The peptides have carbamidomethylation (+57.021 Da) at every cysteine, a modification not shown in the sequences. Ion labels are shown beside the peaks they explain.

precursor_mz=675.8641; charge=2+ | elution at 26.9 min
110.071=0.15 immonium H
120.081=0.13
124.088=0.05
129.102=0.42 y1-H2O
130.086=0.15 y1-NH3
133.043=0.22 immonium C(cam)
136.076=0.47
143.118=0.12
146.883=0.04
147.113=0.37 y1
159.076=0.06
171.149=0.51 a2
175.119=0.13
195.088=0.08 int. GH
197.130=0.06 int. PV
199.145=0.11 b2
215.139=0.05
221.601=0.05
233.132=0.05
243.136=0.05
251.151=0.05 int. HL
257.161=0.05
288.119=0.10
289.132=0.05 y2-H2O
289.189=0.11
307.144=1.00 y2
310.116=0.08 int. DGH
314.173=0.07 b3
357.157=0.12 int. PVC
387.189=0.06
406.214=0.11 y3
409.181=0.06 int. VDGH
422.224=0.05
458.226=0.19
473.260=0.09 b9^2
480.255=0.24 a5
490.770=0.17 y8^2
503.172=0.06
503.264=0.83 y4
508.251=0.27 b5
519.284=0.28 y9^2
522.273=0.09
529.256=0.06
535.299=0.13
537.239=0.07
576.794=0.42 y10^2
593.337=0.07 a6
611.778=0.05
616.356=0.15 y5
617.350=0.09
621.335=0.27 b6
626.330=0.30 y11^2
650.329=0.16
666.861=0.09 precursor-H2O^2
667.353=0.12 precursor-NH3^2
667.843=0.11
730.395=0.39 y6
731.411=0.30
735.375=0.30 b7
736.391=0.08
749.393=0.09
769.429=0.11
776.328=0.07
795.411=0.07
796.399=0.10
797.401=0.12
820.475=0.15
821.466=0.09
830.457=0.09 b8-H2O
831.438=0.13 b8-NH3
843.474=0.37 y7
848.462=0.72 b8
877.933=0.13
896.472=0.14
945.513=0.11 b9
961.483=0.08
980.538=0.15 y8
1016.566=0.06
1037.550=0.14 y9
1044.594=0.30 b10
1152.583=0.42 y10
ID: VVDGHLNLPVCK
Estimated probability: 99%
Other possibilities: -
Mods: only the fixed ones | Molecular formula: C59H99N17O17S | Calculated mass: 1349.7126 Da | Precursor error: +0.8 ppm | Intensity explained: 71% | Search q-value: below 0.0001 | Residues whose order the peaks leave open: none

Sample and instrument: Sample organism: Homo sapiens. Sample conditions: material: cell lysate affinity pull-down. Digested with trypsin. How were the spectra acquired? On Q Exactive Plus, using HCD.